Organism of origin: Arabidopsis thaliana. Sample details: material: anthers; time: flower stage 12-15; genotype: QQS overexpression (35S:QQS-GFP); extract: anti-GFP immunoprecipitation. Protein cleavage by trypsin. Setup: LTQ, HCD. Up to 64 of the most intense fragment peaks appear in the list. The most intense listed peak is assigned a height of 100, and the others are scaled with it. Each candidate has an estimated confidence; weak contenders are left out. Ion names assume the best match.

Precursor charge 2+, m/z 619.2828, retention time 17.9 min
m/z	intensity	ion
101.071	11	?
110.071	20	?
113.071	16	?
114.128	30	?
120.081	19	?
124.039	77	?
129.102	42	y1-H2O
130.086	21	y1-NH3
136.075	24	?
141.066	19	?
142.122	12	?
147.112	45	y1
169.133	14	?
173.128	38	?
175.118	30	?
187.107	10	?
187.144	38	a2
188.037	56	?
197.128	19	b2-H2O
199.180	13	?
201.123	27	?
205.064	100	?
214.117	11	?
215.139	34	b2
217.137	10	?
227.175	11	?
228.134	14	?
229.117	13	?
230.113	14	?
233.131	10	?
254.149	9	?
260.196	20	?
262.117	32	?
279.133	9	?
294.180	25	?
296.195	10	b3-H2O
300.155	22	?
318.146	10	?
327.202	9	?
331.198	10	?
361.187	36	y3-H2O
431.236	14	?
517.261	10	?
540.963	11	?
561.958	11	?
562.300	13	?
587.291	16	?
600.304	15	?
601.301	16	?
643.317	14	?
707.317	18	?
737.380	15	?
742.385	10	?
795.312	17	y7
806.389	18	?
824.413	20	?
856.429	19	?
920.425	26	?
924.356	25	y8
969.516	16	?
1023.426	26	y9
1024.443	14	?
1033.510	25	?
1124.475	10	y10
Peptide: LTVEDDADMTK, 99%
Modifications: none; Share of listed intensity explained: 24%; Order taken from the database: D5-T10